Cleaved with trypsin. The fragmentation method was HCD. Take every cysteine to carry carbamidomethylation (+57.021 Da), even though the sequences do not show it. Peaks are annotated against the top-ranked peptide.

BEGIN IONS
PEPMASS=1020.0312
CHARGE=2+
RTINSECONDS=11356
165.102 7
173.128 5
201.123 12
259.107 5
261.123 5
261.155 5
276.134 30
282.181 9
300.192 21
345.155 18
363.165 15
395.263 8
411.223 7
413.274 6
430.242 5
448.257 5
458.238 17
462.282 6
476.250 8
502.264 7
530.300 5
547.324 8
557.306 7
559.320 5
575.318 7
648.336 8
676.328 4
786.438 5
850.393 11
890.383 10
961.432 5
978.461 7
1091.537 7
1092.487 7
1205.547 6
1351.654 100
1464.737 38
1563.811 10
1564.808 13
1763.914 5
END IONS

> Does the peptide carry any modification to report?
No, none.

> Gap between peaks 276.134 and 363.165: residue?
Here the gap is 87.031, a match for serine (S) with its residue mass of 87.032.

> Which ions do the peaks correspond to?
y12 1351.654 | y13 1464.737 | b2 276.134 | int(SLV) 300.192 | b3-H2O 345.155 | b4-H2O 458.238 | b3 363.165 | y14 13C 1564.808 | int(SL) 201.123 | y8 850.393 | y14 1563.811 | int(SLV-H2O) 282.181 | y6 648.336 | a5 547.324 | b4 476.250 | b5 575.318 | b5-H2O 557.306 | y9 978.461 | y10 1091.537 | int(PYLQ) 502.264 | int(SLVL) 413.274 | y16 1763.914 | y9-NH3 961.432 | int(SL-CO) 173.128 | int(PY) 261.123 | b2-NH3 259.107 | a4 448.257 | y12²⁺ 676.328

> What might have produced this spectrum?
#1 FQSLVLPYLQSDADMALK [0.99]

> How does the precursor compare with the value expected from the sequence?
Referenced to the computed m/z of 1020.0295, the error is +1.6 ppm.

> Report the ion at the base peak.
Ion y12 is the peak at m/z 1351.654: the last 12 residues (PYLQSDADMALK), charge 1+.

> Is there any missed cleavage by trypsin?
No site was missed.